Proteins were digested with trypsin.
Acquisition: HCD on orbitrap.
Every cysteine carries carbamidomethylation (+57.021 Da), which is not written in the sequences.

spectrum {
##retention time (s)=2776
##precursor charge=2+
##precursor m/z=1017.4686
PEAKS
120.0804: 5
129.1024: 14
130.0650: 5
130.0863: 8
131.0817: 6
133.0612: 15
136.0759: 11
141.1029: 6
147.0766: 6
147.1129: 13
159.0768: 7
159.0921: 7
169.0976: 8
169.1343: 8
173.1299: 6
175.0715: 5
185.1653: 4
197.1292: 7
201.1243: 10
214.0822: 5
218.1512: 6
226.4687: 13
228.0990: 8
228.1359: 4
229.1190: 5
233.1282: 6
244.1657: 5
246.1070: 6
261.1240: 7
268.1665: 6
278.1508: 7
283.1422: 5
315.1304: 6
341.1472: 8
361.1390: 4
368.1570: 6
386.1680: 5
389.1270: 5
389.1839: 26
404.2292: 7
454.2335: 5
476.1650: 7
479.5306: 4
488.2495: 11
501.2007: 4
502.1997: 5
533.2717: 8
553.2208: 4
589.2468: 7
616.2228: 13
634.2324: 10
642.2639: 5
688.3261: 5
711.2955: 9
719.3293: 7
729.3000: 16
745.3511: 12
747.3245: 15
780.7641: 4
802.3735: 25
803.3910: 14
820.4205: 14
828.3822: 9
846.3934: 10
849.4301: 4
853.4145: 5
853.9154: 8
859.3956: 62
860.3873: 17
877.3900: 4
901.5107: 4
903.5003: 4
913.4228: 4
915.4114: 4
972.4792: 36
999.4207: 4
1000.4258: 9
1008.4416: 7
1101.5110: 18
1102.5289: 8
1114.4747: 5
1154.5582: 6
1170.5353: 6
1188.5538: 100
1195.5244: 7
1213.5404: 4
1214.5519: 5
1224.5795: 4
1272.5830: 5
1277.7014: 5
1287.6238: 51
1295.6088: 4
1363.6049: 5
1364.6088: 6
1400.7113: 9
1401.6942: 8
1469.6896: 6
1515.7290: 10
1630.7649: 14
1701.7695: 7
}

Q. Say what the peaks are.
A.
  129.10 y1-H2O
  130.09 y1-NH3
  131.08 a2
  147.08 int. SS-CO
  147.11 y1
  159.08 b2
  159.09 imm(W)
  175.07 int. SS
  201.12 y2-NH3
  218.15 y2
  228.10 b3-H2O
  228.14 int. LGG
  229.12 int. DL
  246.11 b3
  315.13 b4-H2O
  386.17 b5-H2O
  404.23 y3
  533.27 y4
  616.22 b7-H2O
  634.23 b7
  729.30 b8-H2O
  745.35 y6
  747.32 b8
  802.37 y7
  828.38 b9-H2O
  846.39 b9
  859.40 y8
  915.41 b10-H2O
  972.48 y9
  1101.51 y10
  1170.54 y11-H2O
  1188.55 y11
  1214.55 b13-H2O
  1287.62 y12
  1400.71 y13
  1515.73 y14
  1630.76 y15

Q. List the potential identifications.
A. SASSADDLVSELGGPDEWAK
Certainty: 99%

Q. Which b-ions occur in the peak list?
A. b2, b3, b7, b8 and b9.

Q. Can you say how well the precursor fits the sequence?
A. Error in ppm: +0.1 (calculated m/z 1017.4685).

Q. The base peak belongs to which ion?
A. m/z: 1188.5538 | Ion: y11 | Description: the last 11 residues (SELGGPDEWAK), charge 1+